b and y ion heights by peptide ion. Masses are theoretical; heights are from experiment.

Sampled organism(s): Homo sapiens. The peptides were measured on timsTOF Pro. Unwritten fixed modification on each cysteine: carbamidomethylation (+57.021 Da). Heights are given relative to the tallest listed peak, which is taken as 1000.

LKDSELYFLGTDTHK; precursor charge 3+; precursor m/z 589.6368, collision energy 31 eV
[284.172, 474] y2
[385.219, 526] y3
[425.221, 1000] b7^2
[500.246, 218] y4
[573.288, 459] b5
[601.294, 406] y5
[658.315, 564] y6
[662.333, 496] y11^2
[686.372, 910] b6
[763.362, 474] y13^2
[771.400, 361] y7
[827.410, 842] y14^2
[849.435, 368] b7
[918.468, 406] y8
[996.504, 323] b8

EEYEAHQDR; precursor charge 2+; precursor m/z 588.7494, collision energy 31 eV
[418.204, 516] y3
[422.156, 914] b3
[551.198, 430] b4
[555.263, 1000] y4
[626.300, 422] y5
[755.343, 367] y6
[887.353, 289] b7
[918.406, 180] y7

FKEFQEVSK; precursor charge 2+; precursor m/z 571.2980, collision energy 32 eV
[234.145, 275] y2
[276.171, 137] b2
[333.213, 219] y3
[405.213, 485] b3
[462.256, 352] y4
[552.282, 47] b4
[590.314, 112] y5
[737.383, 369] y6
[809.383, 210] b6
[866.425, 1000] y7
[908.451, 124] b7
[994.520, 159] y8
[995.483, 386] b8